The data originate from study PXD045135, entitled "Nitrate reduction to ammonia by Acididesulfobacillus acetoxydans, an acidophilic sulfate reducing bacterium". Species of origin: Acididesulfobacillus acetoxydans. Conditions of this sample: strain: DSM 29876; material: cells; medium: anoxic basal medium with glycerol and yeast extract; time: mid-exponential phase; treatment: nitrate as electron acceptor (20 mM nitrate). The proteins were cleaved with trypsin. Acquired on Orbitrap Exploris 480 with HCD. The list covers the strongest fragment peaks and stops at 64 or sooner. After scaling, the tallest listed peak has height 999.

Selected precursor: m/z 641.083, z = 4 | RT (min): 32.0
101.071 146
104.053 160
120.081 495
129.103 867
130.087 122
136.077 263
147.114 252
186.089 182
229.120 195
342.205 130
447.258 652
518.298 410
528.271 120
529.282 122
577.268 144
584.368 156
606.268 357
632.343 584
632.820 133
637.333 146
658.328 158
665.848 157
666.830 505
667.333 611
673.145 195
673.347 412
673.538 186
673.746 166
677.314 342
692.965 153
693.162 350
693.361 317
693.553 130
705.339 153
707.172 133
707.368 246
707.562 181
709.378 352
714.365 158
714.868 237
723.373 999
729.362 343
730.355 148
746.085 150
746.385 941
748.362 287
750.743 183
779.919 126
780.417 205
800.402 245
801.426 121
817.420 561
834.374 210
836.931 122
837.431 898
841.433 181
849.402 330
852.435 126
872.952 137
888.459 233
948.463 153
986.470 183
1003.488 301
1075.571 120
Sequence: SEKTMQEKLAGELLDAANNAGGSVK [99%]
Modifications: none | Elemental formula: C106H181N31O40S | Share of listed intensity explained: 62% | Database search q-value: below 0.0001 | Protein: Small ribosomal subunit protein uS7 (rpsG, A0A8S0XVA0) | Location: 112-136 | Taxon: Acididesulfobacillus acetoxydans | Observed mass: 2560.303 Da
Fragment matches: {"147.11": "y1 +K", "447.26": "y5", "518.30": "y6 +A", "632.34": "y7 +N", "746.39": "y8 +N", "817.42": "y9 +A", "888.46": "y10 +A", "1003.49": "y11 +D", "577.27": "b5", "705.34": "b6 +Q", "834.37": "b7 +E", "666.83": "b12^2", "723.37": "b13^2 +L", "779.92": "b14^2 +L", "837.43": "b15^2 +D", "872.95": "b16^2 +A", "129.10": "y1-H2O", "130.09": "y1-NH3", "729.36": "y8-NH3", "800.40": "y9-NH3", "986.47": "y11-NH3", "529.28": "b9-H2O^2", "658.33": "b12-NH3^2", "714.37": "b13-H2O^2", "714.87": "b13-NH3^2", "186.09": "int. AN", "229.12": "int. LD", "342.21": "int. LLD", "101.07": "imm Q", "104.05": "imm M", "667.33": "b12^2 13C", "780.42": "b14^2 13C"}